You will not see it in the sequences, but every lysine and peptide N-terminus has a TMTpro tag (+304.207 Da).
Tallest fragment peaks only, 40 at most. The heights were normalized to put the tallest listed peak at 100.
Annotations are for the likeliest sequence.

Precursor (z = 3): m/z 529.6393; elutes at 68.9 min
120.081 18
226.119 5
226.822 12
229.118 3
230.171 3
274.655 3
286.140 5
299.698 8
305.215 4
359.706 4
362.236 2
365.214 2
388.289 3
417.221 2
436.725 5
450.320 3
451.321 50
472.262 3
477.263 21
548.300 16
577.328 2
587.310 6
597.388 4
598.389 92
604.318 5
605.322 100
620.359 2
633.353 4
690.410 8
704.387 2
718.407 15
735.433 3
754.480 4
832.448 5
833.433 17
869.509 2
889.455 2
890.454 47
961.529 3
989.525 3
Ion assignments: 451.32 -> y1, 598.39 -> y2, 299.70 -> y2++, 754.48 -> y4, 869.51 -> y5, 362.24 -> b1, 477.26 -> b2, 548.30 -> b3, 605.32 -> b4, 718.41 -> b5, 833.43 -> b6, 890.45 -> b7, 989.53 -> b8, 587.31 -> b4-H2O, 577.33 -> a4, 690.41 -> a5, 961.53 -> a8, 229.12 -> int LN[+0.9840], 286.14 -> int GLN[+0.9840], 120.08 -> F immonium, 305.22 -> tag ion
Interpretation: GDAGLN[+0.9840]GVFK (confidence 99%)
Monoisotopic mass: 1585.8961 Da
Precursor error: -0.0 ppm
Share of listed intensity explained: 86%
Backbone bonds with an ion: 9 of 9
Protein: DNA-directed RNA polymerase subunit beta (rpoB, Q6MJ09)
Protein positions: 61-70
Neutral mass: 1585.896 Da
Order taken from the database: none

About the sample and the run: Peptides were produced with trypsin as the protease. The experiment used Orbitrap Fusion Lumos as its mass spectrometer.